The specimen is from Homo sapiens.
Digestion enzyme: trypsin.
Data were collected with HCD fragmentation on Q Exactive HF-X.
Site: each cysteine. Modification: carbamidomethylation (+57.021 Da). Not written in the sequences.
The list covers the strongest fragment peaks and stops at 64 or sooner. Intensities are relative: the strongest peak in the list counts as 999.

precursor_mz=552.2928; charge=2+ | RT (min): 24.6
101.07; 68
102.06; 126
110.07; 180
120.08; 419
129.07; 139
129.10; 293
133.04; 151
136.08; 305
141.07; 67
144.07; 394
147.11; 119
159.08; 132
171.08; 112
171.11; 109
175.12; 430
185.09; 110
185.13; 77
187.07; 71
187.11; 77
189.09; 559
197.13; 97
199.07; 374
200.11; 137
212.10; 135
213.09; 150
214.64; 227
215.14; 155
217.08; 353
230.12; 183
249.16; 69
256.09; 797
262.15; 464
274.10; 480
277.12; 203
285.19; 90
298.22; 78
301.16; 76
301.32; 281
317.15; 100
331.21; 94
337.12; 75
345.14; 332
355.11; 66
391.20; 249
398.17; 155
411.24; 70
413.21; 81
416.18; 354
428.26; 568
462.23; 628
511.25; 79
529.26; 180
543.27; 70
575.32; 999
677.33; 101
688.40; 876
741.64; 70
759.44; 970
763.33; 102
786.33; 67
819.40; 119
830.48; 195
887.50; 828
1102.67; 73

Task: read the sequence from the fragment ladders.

A neutral mass of 1102.571 Da follows from the precursor at m/z 552.2928 with charge 2+.

The y series goes from the C-terminus, and its starting value is water plus a proton (19.018):
y1 175.12: +156.10 = R
y2 262.15: +87.03 = S
y3 391.20: +129.05 = E
y4 462.23: +71.03 = A
y5 575.32: +113.09 = L/I
y6 688.40: +113.08 = L/I
y7 759.44: +71.04 = A
y8 830.48: +71.04 = A
y9 887.50: +57.02 = G
Last y -> MH+ (whole peptide): 216.08 = a gap, perhaps D + T, or E + S

b series, read from the N-terminus, starting from a proton (1.007):
b2 217.08: +216.07 = a gap, perhaps D + T, or E + S
b3 274.10: +57.02 = G
b4 345.14: +71.04 = A
b5 416.18: +71.04 = A
b6 529.26: +113.08 = L/I

Sequence with mass gaps: <216.07>GAALLAESR. I and L are not distinguished.

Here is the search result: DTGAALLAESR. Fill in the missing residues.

216.07 Da is DT, whose residues add up to 216.075.
The whole peptide comes to 1102.562 Da, against 1102.571 measured.

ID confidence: almost certain
Peak annotations:
575.32: y5
759.44: y7
688.40: y6
887.50: y9
256.09: b3-H2O
462.23: y4
189.09: a2
274.10: b3
262.15: y2
175.12: y1
199.07: b2-H2O
416.18: b5
217.08: b2
345.14: b4
391.20: y3
830.48: y8
230.12: internal TGA
529.26: b6
398.17: b5-H2O
129.07: internal GA
200.11: internal GAA
212.10: internal TGA-H2O
159.08: internal TG
102.06: imm E
317.15: a4
511.25: b6-H2O
298.22: internal ALL
185.13: internal AL
301.16: internal TGAA
101.07: internal GA-CO
141.07: internal TG-H2O